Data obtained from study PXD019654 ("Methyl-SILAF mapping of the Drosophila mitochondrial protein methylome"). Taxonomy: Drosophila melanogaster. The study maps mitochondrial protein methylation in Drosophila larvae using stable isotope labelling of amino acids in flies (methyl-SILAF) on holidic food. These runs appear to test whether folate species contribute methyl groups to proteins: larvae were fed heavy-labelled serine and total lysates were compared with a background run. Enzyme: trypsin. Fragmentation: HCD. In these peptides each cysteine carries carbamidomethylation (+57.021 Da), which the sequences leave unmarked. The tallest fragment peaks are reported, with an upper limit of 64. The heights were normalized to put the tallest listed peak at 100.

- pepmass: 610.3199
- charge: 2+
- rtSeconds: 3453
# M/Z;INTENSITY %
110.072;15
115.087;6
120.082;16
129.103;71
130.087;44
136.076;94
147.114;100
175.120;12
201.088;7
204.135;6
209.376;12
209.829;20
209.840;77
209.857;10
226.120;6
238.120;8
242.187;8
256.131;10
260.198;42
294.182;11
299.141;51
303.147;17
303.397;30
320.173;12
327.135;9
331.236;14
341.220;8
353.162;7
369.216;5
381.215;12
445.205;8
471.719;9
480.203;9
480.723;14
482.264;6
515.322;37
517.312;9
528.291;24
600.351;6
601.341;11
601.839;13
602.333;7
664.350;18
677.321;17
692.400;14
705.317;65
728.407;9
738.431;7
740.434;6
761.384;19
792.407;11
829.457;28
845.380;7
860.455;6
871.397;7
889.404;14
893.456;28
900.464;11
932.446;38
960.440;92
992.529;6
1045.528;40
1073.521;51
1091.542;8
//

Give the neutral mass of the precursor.
Result 1218.625 Da; calc: (m/z − 1.00728) × 2.

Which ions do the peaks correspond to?
147.114: y1; 260.198: y2; 331.236: y3; 515.322: y5; 740.434: y7; 900.464: y8; 320.173: b2; 480.203: b3; 705.317: b5; 353.162: b5++; 889.404: b7; 445.205: b7++; 960.440: b8; 480.723: b8++; 1073.521: b9; 129.103: y1-H2O; 130.087: y1-NH3; 242.187: y2-H2O; 303.147: b2-NH3; 871.397: b7-H2O; 471.719: b8-H2O++; 677.321: a5; 932.446: a8; 1045.528: a9; 226.120: int. PQ; 238.120: int. PSA-H2O; 256.131: int. PSA; 369.216: int. PSAL; 136.076: Imm-Y

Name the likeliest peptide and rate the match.
YRCPQPSALK (firm)
Apparently also in the isolation window: YYTQM[+15.9949]QTIR/2 at m/z 610.30, with 175.120: y1; 327.135: b2; 517.312: y4; 664.350: y5; 792.407: y6; 893.456: y7